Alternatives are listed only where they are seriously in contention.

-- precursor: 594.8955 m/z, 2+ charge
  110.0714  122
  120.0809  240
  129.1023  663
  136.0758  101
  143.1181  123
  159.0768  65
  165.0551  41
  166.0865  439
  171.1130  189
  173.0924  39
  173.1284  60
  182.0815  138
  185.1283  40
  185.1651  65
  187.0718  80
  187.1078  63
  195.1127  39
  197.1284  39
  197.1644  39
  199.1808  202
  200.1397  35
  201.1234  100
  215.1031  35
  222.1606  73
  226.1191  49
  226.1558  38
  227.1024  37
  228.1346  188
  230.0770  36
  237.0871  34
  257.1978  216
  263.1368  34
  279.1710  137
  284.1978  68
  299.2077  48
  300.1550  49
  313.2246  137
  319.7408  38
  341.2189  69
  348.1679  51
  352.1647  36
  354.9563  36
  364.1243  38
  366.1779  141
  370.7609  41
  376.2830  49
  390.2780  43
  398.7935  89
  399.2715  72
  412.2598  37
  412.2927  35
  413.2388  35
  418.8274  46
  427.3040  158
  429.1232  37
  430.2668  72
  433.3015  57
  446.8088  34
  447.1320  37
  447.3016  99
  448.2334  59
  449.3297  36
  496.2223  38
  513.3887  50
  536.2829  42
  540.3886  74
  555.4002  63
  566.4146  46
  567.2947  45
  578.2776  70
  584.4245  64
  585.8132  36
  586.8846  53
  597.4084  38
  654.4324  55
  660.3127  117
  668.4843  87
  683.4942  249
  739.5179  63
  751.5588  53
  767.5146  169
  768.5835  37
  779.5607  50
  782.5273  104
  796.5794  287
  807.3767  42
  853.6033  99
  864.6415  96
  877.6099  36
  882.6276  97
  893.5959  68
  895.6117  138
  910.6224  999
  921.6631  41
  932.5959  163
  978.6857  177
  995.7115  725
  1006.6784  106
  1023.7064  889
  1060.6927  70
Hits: {"KKKKAVIGGIF": "very high, 99%"}
Elemental formula: C57H101N15O12; Precursor error: +0.9 ppm; Protein: Small ribosomal subunit protein uS3 (rps-3, P48152); Location: 9-19; Specificity: one end was not made by the enzyme; Stretches of unproven order: none
Peaks accounted for: {"166.0865": "y1", "279.1710": "y2", "932.5959": "y9", "1060.6927": "y10", "257.1978": "b2", "513.3887": "b4", "584.4245": "b5", "683.4942": "b6", "796.5794": "b7", "398.7935": "b7++", "853.6033": "b8", "427.3040": "b8++", "910.6224": "b9", "1023.7064": "b10", "566.4146": "b5-H2O", "390.2780": "b7-NH3++", "893.5959": "b9-NH3", "446.8088": "b9-H2O++", "447.3016": "b9-NH3++", "1006.6784": "b10-NH3", "768.5835": "a7", "882.6276": "a9", "995.7115": "a10", "143.1181": "internal AV-CO", "171.1130": "internal AV", "200.1397": "internal KA", "228.1346": "internal IGG", "284.1978": "internal AVI", "299.2077": "internal KAV", "341.2189": "internal AVIG", "412.2927": "internal KAVI", "120.0809": "Imm-F"}

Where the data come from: The origin of the sample is Caenorhabditis elegans. Protein digestion was performed with chymotrypsin.